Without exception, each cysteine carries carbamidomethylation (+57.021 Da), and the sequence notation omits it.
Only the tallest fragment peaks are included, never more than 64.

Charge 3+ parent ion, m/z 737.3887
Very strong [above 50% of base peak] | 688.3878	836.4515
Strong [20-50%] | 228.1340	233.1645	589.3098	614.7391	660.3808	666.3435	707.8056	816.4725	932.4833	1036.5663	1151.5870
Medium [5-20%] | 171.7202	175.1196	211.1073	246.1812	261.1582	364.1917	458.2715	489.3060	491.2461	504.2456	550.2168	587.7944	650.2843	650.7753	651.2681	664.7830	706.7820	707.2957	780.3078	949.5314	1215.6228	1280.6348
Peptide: RTTVMVKNEDSLVFVQTDK (99%)
Mods: none; Elemental formula: C95H160N26O32S; Error: +1.4 ppm; Share of listed intensity explained: 52%; Bonds covered: 10 of 18; Taxon: Homo sapiens; Observed mass: 2209.144 Da; Order not fixed by the main ion series: R1-V4, V13-V15, Q16-K19
Assignments: 228.1340 = VQ internal, 458.2715 = b4, 491.2461 = y4, 587.7944 = b10(2+), 589.3098 = b5, 660.3808 = a6, 688.3878 = b6, 816.4725 = b7, 836.4515 = y7, 949.5314 = y8, 1036.5663 = y9, 1151.5870 = y10, 1280.6348 = y11

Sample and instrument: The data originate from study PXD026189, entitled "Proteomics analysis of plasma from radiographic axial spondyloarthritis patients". The sample derives from Homo sapiens. Conditions of this sample: material: depleted plasma; treatment: adalimumab; clinical group: axial spondyloarthritis, responder. Protease for the digest: trypsin. The experiment used Q Exactive HF as its mass spectrometer.